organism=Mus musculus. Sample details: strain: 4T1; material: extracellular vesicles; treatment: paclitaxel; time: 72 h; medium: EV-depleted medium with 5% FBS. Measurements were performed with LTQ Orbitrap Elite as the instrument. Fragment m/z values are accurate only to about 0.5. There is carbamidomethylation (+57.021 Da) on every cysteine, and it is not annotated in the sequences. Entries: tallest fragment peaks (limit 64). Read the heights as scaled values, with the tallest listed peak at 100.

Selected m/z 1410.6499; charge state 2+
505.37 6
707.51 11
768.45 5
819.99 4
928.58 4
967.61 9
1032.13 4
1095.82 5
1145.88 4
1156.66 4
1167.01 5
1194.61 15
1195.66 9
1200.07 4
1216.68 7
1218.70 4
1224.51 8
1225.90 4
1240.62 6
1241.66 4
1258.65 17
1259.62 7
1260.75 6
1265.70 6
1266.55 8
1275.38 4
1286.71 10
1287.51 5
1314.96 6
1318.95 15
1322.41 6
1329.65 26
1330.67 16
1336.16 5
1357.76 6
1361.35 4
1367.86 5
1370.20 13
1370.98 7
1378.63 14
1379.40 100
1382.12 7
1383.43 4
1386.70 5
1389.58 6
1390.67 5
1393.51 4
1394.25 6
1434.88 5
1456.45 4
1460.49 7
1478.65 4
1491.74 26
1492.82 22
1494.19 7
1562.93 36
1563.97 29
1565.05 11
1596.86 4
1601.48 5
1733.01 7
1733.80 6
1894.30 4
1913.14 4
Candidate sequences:
1. AIHM[Oxidation]ALDCCGIAGPLEQFISDTCPK (prob. 99%)
Elemental formula: C119H190N32O39S4
Monoisotopic mass: 2819.2751 Da
Backbone bonds with an ion: 12 of 24
Protein match: CD9 antigen (Cd9, P40240)
Position in protein: 143-167
Residues the ladder does not order: A1-I2, H3-D7, G10-I11, P14-L15, F18-I19, S20-D21, T22-K25
Peak assignments: {"1562.93": "y14", "1563.97": "y14 13C", "1491.74": "y13", "1329.65": "b12", "1492.82": "y13 13C", "1258.65": "b11", "1330.67": "b12 13C", "1318.95": "y23^2", "707.51": "y6", "967.61": "y8", "1224.51": "y10", "1733.01": "y16", "1259.62": "b11 13C", "505.37": "y4", "1240.62": "b11-H2O", "1386.70": "b13", "768.45": "b7", "1434.88": "y12", "1095.82": "y9", "1596.86": "b15", "928.58": "b8", "1241.66": "b11-H2O 13C"}